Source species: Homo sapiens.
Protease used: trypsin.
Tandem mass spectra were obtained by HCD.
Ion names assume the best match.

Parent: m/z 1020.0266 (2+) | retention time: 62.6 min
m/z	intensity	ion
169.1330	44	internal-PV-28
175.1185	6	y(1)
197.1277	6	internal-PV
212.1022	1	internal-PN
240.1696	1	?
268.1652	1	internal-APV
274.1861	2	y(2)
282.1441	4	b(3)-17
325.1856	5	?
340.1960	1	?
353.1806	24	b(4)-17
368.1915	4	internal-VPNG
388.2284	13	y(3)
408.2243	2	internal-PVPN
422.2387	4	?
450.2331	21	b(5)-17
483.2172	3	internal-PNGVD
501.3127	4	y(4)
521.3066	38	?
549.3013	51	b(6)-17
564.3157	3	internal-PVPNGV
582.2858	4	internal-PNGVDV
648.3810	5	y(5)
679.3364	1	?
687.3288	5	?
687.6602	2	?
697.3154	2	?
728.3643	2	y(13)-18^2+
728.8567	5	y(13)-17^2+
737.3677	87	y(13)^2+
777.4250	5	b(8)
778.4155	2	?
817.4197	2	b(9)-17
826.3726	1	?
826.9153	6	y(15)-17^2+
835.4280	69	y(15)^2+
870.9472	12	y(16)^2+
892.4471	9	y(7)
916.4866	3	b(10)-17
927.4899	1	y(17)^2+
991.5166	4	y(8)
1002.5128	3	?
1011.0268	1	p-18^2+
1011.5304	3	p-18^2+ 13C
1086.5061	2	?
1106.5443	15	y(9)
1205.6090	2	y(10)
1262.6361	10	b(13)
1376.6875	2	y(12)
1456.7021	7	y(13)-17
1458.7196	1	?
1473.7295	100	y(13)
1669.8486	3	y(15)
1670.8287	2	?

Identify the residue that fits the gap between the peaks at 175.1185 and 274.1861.
Between the peaks lies a gap of 99.0676, matching valine (V), for which the residue mass is 99.0684.

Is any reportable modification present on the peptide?
Negative.

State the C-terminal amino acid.
Arginine, written R.

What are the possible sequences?
QGLAPVPNGVDVDEFINVR, 99%

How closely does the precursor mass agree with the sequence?
By calculation the m/z is 1020.0315, which means an error of -4.8 ppm.